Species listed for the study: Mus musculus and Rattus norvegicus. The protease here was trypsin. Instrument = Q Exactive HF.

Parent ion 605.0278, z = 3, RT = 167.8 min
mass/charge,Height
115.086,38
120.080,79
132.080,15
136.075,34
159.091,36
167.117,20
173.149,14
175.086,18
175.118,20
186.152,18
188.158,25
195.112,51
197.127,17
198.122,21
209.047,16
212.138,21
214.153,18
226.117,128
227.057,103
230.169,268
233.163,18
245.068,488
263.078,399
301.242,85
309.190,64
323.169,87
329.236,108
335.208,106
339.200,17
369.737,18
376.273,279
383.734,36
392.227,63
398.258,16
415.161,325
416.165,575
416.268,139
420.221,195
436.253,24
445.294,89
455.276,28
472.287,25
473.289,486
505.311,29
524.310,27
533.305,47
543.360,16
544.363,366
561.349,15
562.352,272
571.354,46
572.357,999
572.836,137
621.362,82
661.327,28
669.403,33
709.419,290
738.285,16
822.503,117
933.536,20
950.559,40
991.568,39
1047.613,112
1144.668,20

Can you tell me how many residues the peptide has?
The peptide has 12 residues.

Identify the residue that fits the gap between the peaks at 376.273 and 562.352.
The peaks are 186.079 apart, matching tryptophan (W) with residue mass 186.079.

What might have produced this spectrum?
{"[TMT6plex]-VSGVPPPQIFWK[TMT6plex]": "very high, 99%"}

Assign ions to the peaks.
{"immonium F": 120.080, "immonium W": 159.091, "internal PP-28": 167.117, "internal PP": 195.112, "internal VP": 197.127, "internal PQ-28": 198.122, "internal PQ": 226.117, "cleaved tag": 230.169, "a1": 301.242, "internal PPQ": 323.169, "b1": 329.236, "internal PQI": 339.200, "y1": 376.273, "b2-18": 398.258, "b2": 416.268, "internal PPPQ": 420.221, "internal PPQI": 436.253, "a3": 445.294, "b3-18": 455.276, "b3": 473.289, "y6(2+)": 524.310, "internal PPPQI": 533.305, "a4": 544.363, "y2": 562.352, "b4": 572.357, "y7(2+)": 572.836, "y8(2+)": 621.362, "b5": 669.403, "y3": 709.419, "y4": 822.503, "y5-17": 933.536, "y5": 950.559, "b8": 991.568, "y6": 1047.613, "y7": 1144.668}

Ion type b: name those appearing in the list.
b1, b2, b3, b4, b5 and b8.